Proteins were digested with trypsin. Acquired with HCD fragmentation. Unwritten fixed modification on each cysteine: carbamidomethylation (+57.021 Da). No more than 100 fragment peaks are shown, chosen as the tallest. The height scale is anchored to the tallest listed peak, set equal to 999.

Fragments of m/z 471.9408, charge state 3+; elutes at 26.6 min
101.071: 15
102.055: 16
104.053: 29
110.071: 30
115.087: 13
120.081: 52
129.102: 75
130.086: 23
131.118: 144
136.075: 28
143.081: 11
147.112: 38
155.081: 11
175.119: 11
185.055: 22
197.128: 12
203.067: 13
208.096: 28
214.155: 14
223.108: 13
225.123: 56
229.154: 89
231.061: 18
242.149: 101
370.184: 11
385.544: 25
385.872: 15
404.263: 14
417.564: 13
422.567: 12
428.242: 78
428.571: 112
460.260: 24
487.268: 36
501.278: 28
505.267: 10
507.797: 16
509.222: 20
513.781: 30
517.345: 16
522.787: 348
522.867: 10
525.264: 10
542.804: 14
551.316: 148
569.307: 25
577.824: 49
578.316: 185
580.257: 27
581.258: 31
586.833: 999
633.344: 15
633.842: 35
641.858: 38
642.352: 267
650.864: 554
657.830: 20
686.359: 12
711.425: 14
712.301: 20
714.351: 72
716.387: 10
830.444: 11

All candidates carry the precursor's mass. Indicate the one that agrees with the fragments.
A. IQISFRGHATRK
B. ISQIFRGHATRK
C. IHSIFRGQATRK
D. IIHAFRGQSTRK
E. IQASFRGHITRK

IQASFRGHITRK, choice E.

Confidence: 99%
Matched peaks: 147.112 (y1), 404.263 (y3), 517.345 (y4), 711.425 (y6), 507.797 (y8++), 551.316 (y9++), 586.833 (y10++), 650.864 (y11++), 242.149 (b2), 129.102 (y1-H2O), 130.086 (y1-NH3), 542.804 (y9-NH3++), 577.824 (y10-H2O++), 578.316 (y10-NH3++), 641.858 (y11-H2O++), 642.352 (y11-NH3++), 225.123 (b2-NH3), 686.359 (b6-NH3), 214.155 (a2), 101.071 (imm. Q), 110.071 (imm. H), 120.081 (imm. F)